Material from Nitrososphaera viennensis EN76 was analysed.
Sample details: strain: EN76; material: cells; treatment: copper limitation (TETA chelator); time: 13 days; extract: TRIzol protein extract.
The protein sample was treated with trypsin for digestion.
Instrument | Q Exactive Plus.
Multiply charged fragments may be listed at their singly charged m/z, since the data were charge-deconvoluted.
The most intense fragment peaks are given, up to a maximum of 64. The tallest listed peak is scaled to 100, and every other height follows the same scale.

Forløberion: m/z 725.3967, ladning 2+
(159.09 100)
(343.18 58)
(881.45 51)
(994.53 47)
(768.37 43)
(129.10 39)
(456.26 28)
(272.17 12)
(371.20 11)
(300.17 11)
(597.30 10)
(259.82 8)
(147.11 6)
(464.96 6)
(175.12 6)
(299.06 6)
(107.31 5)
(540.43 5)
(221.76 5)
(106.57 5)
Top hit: GVWLLLYFSHSK
Conf.: 0.99
Modifications: none
Matched intensity: 88%
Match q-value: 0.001
Protein: Putative thiosulfate sulfurtransferase (NVIE_007760, A0A060HI74)
Observed mass: 1448.779 Da
Peak assignments:
- y1+, 147.11
- y3+, 371.20
- y6+, 768.37
- y7+, 881.45
- y8+, 994.53
- b3+, 343.18
- b4+, 456.26
- a2+, 129.10
- WL-CO internal, 272.17
- WL internal, 300.17
- W immonium, 159.09